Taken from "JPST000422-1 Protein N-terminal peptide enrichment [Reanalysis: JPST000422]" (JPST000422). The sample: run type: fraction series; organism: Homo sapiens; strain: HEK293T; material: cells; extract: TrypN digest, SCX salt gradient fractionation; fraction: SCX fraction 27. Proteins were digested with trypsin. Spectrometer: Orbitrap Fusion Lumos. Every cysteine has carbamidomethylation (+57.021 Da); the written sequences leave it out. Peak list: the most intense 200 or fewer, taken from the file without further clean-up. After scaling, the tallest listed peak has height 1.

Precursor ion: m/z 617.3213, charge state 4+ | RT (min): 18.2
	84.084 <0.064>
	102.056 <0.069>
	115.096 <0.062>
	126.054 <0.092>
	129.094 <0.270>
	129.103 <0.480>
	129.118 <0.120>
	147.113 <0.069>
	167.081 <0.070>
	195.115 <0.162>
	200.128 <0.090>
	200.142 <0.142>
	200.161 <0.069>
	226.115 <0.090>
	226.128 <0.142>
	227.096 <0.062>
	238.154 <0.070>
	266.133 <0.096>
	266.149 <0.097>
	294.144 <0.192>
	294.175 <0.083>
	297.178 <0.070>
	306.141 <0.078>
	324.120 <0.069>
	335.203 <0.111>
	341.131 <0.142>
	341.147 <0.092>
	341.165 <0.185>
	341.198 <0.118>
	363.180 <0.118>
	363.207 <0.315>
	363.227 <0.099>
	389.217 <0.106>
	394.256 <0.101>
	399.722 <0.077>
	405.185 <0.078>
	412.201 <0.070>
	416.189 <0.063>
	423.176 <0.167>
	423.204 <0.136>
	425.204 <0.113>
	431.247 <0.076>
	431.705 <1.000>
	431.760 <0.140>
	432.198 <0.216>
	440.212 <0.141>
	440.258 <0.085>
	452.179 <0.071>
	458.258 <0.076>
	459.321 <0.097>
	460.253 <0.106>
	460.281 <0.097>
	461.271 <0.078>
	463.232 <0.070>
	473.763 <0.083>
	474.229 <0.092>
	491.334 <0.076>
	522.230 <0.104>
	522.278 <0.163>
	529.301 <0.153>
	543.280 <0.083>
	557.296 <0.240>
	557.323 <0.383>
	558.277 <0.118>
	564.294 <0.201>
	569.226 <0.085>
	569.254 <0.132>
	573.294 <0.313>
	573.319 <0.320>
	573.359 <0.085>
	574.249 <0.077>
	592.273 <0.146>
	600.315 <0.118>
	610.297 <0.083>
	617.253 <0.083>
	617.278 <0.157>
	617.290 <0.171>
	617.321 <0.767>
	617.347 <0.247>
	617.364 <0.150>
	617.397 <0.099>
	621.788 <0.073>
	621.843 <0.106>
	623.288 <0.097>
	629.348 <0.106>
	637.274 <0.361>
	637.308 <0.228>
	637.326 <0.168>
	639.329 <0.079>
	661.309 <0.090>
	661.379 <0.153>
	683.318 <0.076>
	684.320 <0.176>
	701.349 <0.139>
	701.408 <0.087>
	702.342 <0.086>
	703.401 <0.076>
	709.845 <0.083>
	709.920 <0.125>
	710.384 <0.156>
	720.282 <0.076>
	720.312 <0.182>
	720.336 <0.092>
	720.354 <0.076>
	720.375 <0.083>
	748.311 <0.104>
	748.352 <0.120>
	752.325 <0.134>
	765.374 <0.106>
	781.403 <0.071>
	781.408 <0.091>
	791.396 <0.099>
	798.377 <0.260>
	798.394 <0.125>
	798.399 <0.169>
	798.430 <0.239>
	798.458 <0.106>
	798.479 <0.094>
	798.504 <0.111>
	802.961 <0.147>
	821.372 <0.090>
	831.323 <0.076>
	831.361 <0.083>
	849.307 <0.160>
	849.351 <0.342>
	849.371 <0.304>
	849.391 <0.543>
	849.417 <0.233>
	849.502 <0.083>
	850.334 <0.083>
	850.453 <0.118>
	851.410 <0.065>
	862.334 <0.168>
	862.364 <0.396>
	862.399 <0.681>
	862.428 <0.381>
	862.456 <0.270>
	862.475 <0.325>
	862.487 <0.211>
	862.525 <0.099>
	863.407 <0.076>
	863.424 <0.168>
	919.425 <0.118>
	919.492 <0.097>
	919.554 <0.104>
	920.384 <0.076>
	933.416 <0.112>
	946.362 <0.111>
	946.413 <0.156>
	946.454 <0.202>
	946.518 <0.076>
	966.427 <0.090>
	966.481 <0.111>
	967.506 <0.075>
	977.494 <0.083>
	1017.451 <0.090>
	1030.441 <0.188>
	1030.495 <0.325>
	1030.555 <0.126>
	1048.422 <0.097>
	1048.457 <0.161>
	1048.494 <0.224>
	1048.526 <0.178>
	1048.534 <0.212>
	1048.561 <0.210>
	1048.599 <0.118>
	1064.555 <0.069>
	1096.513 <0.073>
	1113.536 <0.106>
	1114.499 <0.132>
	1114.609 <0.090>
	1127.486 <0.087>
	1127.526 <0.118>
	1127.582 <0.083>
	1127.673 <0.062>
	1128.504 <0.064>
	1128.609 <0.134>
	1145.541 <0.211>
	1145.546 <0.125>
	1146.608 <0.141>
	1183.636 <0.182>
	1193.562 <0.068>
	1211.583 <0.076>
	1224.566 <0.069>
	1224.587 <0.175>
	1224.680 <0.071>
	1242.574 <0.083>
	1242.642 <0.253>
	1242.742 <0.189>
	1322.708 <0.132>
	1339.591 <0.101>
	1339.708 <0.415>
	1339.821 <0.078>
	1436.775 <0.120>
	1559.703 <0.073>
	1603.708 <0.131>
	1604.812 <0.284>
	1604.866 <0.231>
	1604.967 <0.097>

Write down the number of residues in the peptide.
Length: 24 residues.

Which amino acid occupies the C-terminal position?
Lysine (K).

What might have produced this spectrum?
  AKPPPGGGEQEPPPPPAPQDVEM[Oxidation]K, secure

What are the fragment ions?
| m/z | ion |
|---|---|
| 431.71 | y7 2+ |
| 862.40 | y7 |
| 129.10 | y1-H2O |
| 1339.71 | b14 |
| 637.27 | y5 |
| 1030.50 | y9 |
| 363.21 | int(PPPA) |
| 573.29 | b12 2+ |
| 1604.81 | b17 |
| 1242.64 | b13 |
| 1048.49 | b11 |
| 564.29 | y10 2+ |
| 294.14 | y2 |
| 1224.59 | y11 |
| 798.40 | y7-CH4SO |
| 423.18 | y7-NH3 2+ |
| 522.28 | y4 |
| 200.14 | b2 |
| 440.21 | int(PQDV) |
| 701.35 | y13-NH3 2+ |
| 423.20 | y3 |
| 569.25 | int(PQDVE) |
| 1145.55 | b12 |
| 1436.78 | b15 |
| 1127.53 | y10 |
| 933.42 | y8 |
| 389.22 | int(PPPP) |
| 460.25 | b10 2+ |
| 765.37 | y6 |
| 748.31 | y6-NH3 |
| 394.26 | b4 |
| 791.40 | b9 |
| 919.49 | b10 |
| 266.15 | b6-NH3 2+ |
| 341.15 | int(PQD) |
| 661.31 | y12 2+ |
| 294.18 | b7-H2O 2+ |
| 709.85 | y13 2+ |
| 1127.58 | b12-H2O |
| 405.19 | y3-H2O |
| 458.26 | y4-CH4SO |
| 463.23 | int(PPPGGG) |
| 102.06 | Imm-E |
| 147.11 | y1 |
| 851.41 | b18 2+ |
| 1128.50 | b12-NH3 |
| 84.08 | Imm-K-NH3 |

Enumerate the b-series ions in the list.
b2, b4, b9, b10, b11, b12, b13, b14, b15, b17 and b18.

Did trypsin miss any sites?
None.

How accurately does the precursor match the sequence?
With a calculated m/z of 617.3047, the error comes to +26.9 ppm.